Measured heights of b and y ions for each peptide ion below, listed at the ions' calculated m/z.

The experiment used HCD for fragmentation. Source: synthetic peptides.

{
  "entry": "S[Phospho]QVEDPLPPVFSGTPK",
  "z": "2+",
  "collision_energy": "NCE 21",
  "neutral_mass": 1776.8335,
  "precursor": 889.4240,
  "productMz": [929.509,1139.646,849.339,1254.673,395.133,1383.715,639.202,524.175,636.335,244.166,296.064,832.456,489.267,741.896,1142.513,402.235,1042.593,1289.581,1482.784,570.327,627.840],
  "relInt": [1.000,0.570,0.340,0.300,0.220,0.220,0.210,0.150,0.120,0.090,0.080,0.070,0.060,0.060,0.050,0.040,0.040,0.040,0.040,0.030,0.020],
  "annotation": ["y9","y11","b7","y12","b3","y13","b5","b4","y6","y2","b2","y8","y5","y14²⁺","b10","y4","y10","b11","y14","y11²⁺","y12²⁺"]
}

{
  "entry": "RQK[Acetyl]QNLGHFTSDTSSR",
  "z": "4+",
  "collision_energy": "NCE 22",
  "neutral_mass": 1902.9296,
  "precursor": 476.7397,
  "productMz": [349.183,661.310,547.747,727.860,450.231,604.289,455.272,405.733,292.169,652.290,697.374,262.151,565.258,228.140,225.619,583.331,626.831,670.347,519.236,725.339,285.167,753.337,900.406,576.307,778.384,502.773,175.095,283.132,485.576,540.597,175.119,483.895,384.540,418.223,450.707],
  "relInt": [1.000,0.890,0.760,0.690,0.500,0.430,0.350,0.320,0.270,0.260,0.240,0.230,0.210,0.190,0.180,0.150,0.150,0.140,0.100,0.100,0.090,0.090,0.090,0.080,0.070,0.060,0.050,0.050,0.050,0.040,0.020,0.020,0.010,0.010,0.010],
  "annotation": ["y3","y12²⁺","y10²⁺","b12²⁺","y4","y11²⁺","b3","b6²⁺","b4²⁺","y6","b5","y2","y5","b3²⁺","y4²⁺","b4","b10²⁺","b11²⁺","y9²⁺","y13²⁺","b2","y7","y8","b9²⁺","b13²⁺","b8²⁺","y3²⁺","y5²⁺","b12³⁺","y14³⁺","y1","y13³⁺","b9³⁺","b10³⁺","y8²⁺"]
}

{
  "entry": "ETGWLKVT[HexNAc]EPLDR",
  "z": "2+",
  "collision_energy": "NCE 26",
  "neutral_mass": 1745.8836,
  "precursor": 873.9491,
  "productMz": [500.283,1160.616,1032.521,933.452,814.446,175.119,587.282,1273.700,809.428,474.198,730.393,758.904,1247.615],
  "relInt": [1.000,0.820,0.790,0.740,0.630,0.570,0.560,0.540,0.300,0.280,0.250,0.250,0.180],
  "annotation": ["y4","y8","y7","y6","b7","y1","b5","y9","y12²⁺","b4","y10²⁺","y11²⁺","b9"]
}

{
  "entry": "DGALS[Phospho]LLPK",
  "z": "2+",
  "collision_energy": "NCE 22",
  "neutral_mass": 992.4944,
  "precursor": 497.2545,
  "productMz": [244.166,244.093,750.416,637.332,173.056,411.230,147.113,439.741,821.453,375.712,357.177,357.250,470.334],
  "relInt": [1.000,0.650,0.530,0.440,0.390,0.230,0.210,0.190,0.180,0.120,0.100,0.100,0.070],
  "annotation": ["y2","b3","y6","y5","b2","y7²⁺","y1","y8²⁺","y7","y6²⁺","b4","y3","y4"]
}

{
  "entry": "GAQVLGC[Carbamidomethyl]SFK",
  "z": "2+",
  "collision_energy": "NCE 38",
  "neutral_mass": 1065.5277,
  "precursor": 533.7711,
  "productMz": [711.349,598.265,257.124,147.113,129.066,381.213,810.418,294.181,541.244,356.193],
  "relInt": [1.000,0.950,0.800,0.610,0.600,0.490,0.440,0.300,0.200,0.060],
  "annotation": ["y6","y5","b3","y1","b2","y3","y7","y2","y4","b4"]
}